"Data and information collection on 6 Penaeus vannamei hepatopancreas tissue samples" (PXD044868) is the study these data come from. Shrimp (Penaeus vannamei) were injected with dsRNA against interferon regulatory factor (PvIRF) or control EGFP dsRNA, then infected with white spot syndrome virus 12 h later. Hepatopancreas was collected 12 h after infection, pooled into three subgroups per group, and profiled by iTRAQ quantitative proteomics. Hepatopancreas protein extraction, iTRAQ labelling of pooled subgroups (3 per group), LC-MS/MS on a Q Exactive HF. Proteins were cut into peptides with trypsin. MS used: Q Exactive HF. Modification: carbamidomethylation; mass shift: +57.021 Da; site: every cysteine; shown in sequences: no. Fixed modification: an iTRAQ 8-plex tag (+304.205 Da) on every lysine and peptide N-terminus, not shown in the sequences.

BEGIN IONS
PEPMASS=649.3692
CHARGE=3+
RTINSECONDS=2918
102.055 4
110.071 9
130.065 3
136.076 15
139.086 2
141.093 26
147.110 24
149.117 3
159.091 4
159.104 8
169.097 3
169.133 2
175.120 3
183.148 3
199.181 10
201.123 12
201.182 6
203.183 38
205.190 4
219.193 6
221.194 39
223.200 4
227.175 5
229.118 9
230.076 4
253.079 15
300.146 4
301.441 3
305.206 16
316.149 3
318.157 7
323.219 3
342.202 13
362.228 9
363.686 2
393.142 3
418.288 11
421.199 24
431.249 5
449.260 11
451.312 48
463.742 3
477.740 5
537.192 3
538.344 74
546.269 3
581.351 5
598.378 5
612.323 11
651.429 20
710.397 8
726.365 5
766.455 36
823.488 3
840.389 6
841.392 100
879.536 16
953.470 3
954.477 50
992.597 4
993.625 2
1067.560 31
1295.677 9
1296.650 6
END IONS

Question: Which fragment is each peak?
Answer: 451.312 is y1 +K; 538.344 is y2 +S; 651.429 is y3 +I; 766.455 is y4 +D; 879.536 is y5 +L; 362.228 is b1 +G; 449.260 is b2 +S; 612.323 is b3 +Y; 726.365 is b4 +N; 841.392 is b5 +D; 954.477 is b6 +I; 1067.560 is b7 +L; 1295.677 is b9 +LD; 431.249 is b2-H2O; 199.181 is int. IL-CO; 201.123 is int. IS; 227.175 is int. IL; 229.118 is int. DI; 230.076 is int. ND; 316.149 is int. DIS; 136.076 is Y immonium

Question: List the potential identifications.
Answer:
1) GSYNDILLDISK (prob. 99%)

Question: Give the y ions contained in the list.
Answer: y1, y2, y3, y4 and y5.